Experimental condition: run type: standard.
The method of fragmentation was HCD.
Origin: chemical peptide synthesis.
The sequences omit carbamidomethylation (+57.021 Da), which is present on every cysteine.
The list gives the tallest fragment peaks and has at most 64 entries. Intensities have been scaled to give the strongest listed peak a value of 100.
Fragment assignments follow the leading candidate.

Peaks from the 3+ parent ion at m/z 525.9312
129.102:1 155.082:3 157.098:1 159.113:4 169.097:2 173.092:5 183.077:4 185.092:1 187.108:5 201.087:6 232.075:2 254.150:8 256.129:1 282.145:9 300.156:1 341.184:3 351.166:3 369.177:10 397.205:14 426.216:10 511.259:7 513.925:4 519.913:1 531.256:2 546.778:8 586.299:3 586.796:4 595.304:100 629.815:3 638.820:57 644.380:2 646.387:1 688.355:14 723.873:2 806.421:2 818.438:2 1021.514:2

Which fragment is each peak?
646.387	y5
806.421	y6 +C
1021.514	y8 +SQ
511.259	y8²⁺
546.778	y9²⁺ +A
595.304	y10²⁺ +P
638.820	y11²⁺ +S
426.216	y11³⁺
688.355	y12²⁺ +V
723.873	y13²⁺ +A
201.087	b2 +EA
300.156	b3 +V
129.102	y1-H2O
586.299	y10-H2O²⁺
586.796	y10-NH3²⁺
629.815	y11-H2O²⁺
183.077	b2-H2O
282.145	b3-H2O
369.177	b4-H2O
173.092	a2
157.098	int(SP-CO)
159.113	int(VS-CO)
169.097	int(PA)
185.092	int(SP)
187.108	int(VS)
256.129	int(SPA)

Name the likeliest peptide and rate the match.
EAVSPASQCTLREK (0.99)